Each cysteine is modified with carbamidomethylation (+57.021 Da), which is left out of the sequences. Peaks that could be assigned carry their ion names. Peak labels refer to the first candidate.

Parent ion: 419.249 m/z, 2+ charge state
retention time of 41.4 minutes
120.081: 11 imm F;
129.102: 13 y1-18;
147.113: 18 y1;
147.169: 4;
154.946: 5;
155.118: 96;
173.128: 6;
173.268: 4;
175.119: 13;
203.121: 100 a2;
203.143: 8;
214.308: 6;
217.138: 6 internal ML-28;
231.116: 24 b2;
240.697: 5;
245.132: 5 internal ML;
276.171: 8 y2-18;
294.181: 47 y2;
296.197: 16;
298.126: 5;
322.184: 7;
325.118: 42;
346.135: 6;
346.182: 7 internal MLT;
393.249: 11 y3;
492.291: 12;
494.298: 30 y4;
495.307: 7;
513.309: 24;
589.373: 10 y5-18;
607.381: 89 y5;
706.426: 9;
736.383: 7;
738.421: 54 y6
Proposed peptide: VMLTVFK
Estimated confidence: 0.99
PTMs: none
Bonds covered: 6 of 6
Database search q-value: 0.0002
Protein: N-alpha-acetyltransferase 40 (NAA40, Q86UY6)
Precursor neutral mass: 836.483 Da
Order not fixed by the main ion series: none

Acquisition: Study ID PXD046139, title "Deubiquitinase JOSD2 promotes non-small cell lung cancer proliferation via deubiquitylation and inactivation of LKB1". The sample analysed here came from Homo sapiens. The study asks how the deubiquitinase JOSD2 promotes non-small cell lung cancer growth, and it identifies LKB1 as a substrate whose kinase activity JOSD2 suppresses. Sample conditions: material: cell lysate affinity pull-down. The proteins had been digested by trypsin. These are HCD spectra acquired on Q Exactive Plus.